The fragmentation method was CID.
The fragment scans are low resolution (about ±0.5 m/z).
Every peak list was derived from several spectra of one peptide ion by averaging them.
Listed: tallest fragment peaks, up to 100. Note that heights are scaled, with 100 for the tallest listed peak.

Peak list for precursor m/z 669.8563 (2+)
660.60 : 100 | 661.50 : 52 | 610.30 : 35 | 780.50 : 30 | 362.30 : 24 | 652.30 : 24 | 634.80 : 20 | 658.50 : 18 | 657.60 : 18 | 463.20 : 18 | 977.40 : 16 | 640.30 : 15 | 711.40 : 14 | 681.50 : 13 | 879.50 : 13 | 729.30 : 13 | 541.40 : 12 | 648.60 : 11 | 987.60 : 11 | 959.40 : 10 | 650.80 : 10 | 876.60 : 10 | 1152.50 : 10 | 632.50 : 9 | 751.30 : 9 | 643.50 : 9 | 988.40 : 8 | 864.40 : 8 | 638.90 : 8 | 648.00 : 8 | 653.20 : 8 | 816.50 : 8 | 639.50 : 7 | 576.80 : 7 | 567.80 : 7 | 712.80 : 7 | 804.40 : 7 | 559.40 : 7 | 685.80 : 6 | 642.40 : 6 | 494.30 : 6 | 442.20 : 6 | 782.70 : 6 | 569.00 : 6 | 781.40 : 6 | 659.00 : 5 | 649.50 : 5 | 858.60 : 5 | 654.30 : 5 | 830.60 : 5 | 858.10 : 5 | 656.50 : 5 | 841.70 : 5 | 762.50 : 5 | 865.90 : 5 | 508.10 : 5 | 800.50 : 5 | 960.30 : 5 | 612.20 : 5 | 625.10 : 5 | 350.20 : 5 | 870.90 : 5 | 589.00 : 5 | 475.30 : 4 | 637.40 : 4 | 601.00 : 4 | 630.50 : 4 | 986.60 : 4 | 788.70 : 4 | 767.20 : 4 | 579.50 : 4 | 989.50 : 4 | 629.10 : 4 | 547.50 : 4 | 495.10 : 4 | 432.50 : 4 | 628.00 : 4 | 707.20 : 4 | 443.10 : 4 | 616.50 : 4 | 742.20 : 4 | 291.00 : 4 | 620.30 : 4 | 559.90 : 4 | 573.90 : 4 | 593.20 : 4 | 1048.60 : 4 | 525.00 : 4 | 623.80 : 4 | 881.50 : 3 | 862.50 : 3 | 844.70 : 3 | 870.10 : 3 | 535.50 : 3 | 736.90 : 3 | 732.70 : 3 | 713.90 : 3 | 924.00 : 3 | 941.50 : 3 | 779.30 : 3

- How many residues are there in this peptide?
  It contains 12 residues.

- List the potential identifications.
  SVSWVVAFTNTK (confidence 99%)

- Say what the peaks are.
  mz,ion
362.30,y3
442.20,b4-18
463.20,y4
541.40,b5-18
559.40,b5
610.30,y5
640.30,b6-18
658.50,b6
660.60,parent-18^2
681.50,y6
711.40,b7-18
729.30,b7
762.50,y7-18
780.50,y7
781.40,y7 iso1
862.50,y8-17
876.60,b8
879.50,y8
959.40,b9-18
960.30,b9-18 iso1
977.40,b9
1048.60,y9-17
1152.50,y10

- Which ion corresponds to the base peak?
  It is parent-18^2 at m/z 660.60: the whole peptide after loss of water.